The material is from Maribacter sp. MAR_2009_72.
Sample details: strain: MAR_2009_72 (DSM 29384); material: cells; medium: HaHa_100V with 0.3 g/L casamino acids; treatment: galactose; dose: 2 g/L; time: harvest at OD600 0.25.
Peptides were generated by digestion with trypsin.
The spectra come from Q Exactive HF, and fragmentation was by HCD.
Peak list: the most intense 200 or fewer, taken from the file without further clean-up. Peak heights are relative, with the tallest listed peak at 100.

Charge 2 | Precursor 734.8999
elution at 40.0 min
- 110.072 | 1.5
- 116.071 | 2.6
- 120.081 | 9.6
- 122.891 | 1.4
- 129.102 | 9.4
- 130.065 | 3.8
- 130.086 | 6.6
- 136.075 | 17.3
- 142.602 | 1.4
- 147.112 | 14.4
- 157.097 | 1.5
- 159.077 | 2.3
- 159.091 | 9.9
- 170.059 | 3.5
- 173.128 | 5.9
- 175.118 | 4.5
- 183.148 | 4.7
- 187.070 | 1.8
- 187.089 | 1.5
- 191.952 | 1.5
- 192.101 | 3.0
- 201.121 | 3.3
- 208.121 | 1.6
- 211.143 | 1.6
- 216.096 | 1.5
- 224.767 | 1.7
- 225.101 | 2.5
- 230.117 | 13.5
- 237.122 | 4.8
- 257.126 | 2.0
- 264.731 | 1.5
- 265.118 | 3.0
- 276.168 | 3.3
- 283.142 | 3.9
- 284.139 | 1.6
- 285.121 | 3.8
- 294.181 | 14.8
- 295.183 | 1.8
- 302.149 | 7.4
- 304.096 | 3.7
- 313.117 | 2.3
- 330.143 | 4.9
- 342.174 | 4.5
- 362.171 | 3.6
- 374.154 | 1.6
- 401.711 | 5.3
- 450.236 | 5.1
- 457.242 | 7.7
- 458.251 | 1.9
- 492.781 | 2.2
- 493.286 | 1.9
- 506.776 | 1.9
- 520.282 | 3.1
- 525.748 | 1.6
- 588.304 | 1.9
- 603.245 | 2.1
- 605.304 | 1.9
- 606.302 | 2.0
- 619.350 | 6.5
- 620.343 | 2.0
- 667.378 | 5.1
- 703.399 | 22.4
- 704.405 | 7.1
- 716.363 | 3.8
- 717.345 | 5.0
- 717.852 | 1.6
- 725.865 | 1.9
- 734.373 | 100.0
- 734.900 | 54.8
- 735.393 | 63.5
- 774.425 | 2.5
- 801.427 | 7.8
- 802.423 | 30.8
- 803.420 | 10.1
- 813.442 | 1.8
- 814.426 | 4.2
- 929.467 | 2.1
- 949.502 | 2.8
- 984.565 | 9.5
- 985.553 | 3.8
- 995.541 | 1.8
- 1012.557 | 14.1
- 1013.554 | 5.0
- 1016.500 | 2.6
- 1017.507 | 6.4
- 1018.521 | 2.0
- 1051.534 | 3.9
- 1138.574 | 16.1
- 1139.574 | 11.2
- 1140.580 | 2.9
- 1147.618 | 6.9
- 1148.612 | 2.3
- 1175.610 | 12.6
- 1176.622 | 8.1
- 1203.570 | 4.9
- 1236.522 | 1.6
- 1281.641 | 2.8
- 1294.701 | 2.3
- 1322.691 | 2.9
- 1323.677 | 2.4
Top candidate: SIYRPGQPIYFK (0.95)
Mods: none | Molecular formula: C71H105N17O17 | Calculated monoisotopic mass: 1467.7874 Da | Precursor mass error: -1.5 ppm | Precursor neutral mass: 1467.785 Da | Order taken from the database: S1-I2, Y3-R4, P5-Q7
Peak assignments: p²⁺ = 734.900, b(7) = 802.423, imm Y = 136.075, y(2) = 294.181, y(1) = 147.112, b(9) = 1012.557, b(10) = 1175.610, b(7) M+1 = 803.420, imm F = 120.081, y(1)-H2O = 129.102, b(10) M+1 = 1176.622, y(3) = 457.242, a(10) = 1147.618, y(1)-NH3 = 130.086, a(2) = 173.128, b(7)²⁺ = 401.711, y(5) = 667.378, b(8)²⁺ = 450.236, b(9) M+1 = 1013.554, y(2)-H2O = 276.168, b(2) = 201.121, b(4) = 520.282, b(11) = 1322.691, y(8) = 949.502, a(7) = 774.425, a(10) M+1 = 1148.612, b(9)²⁺ = 506.776, b(10)²⁺ = 588.304, b(9)-NH3 = 995.541, y(2) M+1 = 295.183